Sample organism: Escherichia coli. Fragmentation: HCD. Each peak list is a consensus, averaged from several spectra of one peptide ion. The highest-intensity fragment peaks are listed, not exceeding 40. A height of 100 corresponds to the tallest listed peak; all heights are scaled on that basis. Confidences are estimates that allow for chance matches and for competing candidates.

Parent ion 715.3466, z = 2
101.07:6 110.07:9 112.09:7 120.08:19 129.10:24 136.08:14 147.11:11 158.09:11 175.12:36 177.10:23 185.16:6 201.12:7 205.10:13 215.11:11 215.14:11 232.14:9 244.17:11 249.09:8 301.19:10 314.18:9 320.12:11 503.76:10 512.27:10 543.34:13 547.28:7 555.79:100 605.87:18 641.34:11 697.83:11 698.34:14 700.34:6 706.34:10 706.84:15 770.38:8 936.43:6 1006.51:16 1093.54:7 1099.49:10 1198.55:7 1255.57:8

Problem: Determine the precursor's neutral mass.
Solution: 1428.679 Da, from (m/z − 1.00728) × 2.

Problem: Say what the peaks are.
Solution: 112.09 = Imm-R-17, 120.08 = Imm-F, 136.08 = Imm-Y, 158.09 = y(1)-17, 175.12 = y(1), 177.10 = a(2), 205.10 = b(2), 215.11 = y(2)-17, 232.14 = y(2), 320.12 = b(3), 503.76 = y(8)-17(2+), 512.27 = y(8)(2+), 547.28 = y(9)-17(2+), 555.79 = y(9)(2+), 641.34 = y(5), 706.34 = precursor-18(2+), 706.84 = precursor-17(2+), 770.38 = y(6), 936.43 = b(8), 1006.51 = y(8)-17, 1093.54 = y(9)-17, 1099.49 = b(9), 1198.55 = b(10), 1255.57 = b(11)

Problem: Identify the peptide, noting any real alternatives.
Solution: GFDSPREFYVGR
Reliability: very strong